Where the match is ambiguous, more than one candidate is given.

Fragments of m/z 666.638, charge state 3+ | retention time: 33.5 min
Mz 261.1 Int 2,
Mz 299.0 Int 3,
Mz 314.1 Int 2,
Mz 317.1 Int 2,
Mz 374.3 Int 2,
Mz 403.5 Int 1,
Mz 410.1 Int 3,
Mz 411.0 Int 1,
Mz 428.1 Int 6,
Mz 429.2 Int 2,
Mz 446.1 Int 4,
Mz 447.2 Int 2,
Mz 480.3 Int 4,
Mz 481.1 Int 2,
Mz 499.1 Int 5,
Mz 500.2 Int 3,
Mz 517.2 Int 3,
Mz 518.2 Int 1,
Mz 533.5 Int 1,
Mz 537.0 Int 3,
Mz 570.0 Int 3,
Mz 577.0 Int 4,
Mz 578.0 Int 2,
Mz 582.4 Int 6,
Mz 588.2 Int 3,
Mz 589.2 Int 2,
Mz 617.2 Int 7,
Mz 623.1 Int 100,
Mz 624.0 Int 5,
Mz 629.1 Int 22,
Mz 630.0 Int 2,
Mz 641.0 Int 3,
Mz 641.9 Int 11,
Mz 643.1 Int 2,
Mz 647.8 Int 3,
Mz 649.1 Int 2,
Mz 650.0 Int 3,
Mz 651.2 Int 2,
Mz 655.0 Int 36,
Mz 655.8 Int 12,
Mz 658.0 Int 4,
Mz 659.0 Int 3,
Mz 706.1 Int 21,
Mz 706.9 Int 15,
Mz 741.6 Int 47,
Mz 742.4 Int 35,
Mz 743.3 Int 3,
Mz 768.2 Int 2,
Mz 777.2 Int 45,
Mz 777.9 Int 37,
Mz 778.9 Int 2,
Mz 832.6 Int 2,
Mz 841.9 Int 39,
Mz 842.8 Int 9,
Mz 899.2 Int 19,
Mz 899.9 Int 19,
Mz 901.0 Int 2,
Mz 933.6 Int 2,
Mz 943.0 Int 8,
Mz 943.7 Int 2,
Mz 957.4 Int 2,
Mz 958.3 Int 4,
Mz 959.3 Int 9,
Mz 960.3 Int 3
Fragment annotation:
577.0: y9²⁺
706.1: y11²⁺
741.6: y12²⁺
777.2: y13²⁺
899.2: y15²⁺
629.1: y16³⁺
317.1: b4
446.1: b5
517.2: b6
588.2: b7
299.0: b4-H2O
499.1: b6-H2O
518.2: b6 iso1
Likeliest peptide: GGSDEAAEESLFMQSQRR - confident, 99%
Chemical formula: C80H128N26O32S
Precursor neutral mass: 1996.892 Da
Order not shown by the fragments: S10-R18

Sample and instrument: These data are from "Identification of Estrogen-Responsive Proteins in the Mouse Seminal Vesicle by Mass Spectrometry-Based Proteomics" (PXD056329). Source organism: Mus musculus. Sample details: strain: CD-1; material: seminal vesicle; health: orchidectomized; treatment: vehicle (corn oil); time: 5 days daily injection, 24 h after last dose. The enzyme used for digestion was trypsin. Source instrument: LTQ Orbitrap Velos. Fragment m/z values are accurate only to about 0.5.